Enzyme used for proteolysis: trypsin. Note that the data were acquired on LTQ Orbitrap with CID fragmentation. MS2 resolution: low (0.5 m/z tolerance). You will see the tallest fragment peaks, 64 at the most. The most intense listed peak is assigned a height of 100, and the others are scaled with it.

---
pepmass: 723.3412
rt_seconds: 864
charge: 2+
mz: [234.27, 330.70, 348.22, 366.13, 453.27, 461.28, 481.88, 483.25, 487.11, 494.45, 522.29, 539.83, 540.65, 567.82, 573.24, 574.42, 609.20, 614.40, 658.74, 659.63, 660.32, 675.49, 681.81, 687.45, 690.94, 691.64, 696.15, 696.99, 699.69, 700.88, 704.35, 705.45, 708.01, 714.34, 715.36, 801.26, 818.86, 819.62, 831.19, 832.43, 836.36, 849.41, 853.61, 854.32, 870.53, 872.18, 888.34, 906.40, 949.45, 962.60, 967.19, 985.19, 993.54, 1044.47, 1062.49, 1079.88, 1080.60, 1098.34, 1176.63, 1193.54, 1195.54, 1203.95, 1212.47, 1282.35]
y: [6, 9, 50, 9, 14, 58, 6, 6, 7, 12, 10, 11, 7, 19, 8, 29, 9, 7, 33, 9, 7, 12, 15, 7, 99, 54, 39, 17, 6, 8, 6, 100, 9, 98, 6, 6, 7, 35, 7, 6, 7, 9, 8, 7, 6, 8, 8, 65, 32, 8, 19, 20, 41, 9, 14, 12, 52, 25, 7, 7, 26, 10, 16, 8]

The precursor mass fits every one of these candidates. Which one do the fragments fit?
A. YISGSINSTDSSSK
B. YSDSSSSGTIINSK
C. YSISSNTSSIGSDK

B = YSDSSSSGTIINSK.

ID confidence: near certain
Peak labels:
  234.27 y2
  348.22 y3
  366.13 b3
  453.27 b4
  461.28 y4
  522.29 b5-H2O
  574.42 y5
  609.20 b6-H2O
  675.49 y6
  819.62 y8
  854.32 b9-H2O
  872.18 b9
  906.40 y9
  985.19 b10
  993.54 y10
  1062.49 y11-H2O
  1080.60 y11
  1098.34 b11
  1195.54 y12 or b12-NH3
  1212.47 b12